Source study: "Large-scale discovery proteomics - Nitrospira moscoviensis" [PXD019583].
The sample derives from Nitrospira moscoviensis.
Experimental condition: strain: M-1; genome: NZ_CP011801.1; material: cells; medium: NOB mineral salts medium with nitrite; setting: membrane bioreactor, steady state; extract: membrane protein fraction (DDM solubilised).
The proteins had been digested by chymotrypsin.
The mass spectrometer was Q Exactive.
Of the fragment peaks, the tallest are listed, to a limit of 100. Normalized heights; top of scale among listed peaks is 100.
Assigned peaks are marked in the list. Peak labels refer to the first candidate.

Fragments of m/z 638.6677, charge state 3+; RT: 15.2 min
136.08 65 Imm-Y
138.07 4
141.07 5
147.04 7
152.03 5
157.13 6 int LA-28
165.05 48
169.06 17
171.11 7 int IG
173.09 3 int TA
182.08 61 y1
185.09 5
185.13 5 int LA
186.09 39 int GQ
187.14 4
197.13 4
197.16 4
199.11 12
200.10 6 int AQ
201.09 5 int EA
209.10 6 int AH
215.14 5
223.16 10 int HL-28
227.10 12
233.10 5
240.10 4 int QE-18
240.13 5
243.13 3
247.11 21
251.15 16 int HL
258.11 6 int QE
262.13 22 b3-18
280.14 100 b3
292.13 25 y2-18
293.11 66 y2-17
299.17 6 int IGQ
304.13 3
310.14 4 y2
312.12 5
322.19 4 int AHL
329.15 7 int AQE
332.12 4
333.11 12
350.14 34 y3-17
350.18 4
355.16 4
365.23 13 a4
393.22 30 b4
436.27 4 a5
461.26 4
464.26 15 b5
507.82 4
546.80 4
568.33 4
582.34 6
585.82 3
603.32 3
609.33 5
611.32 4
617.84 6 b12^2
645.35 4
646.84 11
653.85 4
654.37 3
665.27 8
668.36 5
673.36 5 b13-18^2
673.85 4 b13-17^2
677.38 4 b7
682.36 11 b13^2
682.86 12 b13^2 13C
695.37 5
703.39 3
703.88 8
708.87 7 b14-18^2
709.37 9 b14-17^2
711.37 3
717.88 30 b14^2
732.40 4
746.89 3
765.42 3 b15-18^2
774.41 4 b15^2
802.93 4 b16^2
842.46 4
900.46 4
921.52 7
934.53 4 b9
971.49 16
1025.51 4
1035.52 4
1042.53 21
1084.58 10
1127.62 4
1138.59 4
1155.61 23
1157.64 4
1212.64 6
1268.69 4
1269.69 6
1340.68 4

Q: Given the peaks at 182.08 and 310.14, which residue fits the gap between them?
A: Observed difference: 128.06. Matching residue: glutamine (Q). Residue mass: 128.06.

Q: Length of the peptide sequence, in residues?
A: The peptide has 18 residues.

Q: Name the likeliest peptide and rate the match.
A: AAHLAGRKETAQEAIGQY [confident]